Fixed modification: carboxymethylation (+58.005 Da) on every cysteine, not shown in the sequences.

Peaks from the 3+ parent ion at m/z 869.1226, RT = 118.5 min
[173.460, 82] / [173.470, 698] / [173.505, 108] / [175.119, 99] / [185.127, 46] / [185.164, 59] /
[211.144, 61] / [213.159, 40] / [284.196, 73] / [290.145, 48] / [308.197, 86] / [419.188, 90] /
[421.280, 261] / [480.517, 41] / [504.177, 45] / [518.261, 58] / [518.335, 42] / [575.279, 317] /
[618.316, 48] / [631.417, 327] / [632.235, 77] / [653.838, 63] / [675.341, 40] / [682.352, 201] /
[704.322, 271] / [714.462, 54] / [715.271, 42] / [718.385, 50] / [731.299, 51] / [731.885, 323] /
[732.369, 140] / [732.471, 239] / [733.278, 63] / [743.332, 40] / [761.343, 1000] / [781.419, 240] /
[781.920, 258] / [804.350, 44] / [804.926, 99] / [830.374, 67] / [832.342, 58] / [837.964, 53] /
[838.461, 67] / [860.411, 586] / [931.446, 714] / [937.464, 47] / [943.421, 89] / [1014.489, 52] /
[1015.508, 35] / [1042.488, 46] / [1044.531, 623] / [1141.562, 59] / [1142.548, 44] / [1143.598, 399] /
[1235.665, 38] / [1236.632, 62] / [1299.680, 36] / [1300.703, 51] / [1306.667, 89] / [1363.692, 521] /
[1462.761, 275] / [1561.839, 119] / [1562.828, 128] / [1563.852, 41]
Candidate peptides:
- LPPLPITPGM[+31.9898]EGAGVVIAVGEGVEDR - 0.80
Neutral mass: 2604.346 Da
Peak annotations: 175.119: y1, 185.127: int IA, 185.164: int VI-CO, 211.144: b2, 213.159: int VI, 284.196: int VIA, 290.145: y2, 308.197: b3, 419.188: y3, 421.280: b4, 504.177: int PGM[+31.9898]EG, 518.261: y4, 518.335: b5, 575.279: y5, 631.417: b6, 704.322: y6, 732.471: b7, 743.332: y7-H2O, 761.343: y7, 860.411: y8, 931.446: y9, 1044.531: y10, 1143.598: y11, 1299.680: y13, 1306.667: b13, 1363.692: b14, 1462.761: b15, 1561.839: b16

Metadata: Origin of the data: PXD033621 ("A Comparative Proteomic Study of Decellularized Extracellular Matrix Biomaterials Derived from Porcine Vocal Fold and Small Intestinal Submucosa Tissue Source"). Material from Sus scrofa was analysed. Enzymatic digestion was performed using trypsin. Instrument | Orbitrap Fusion.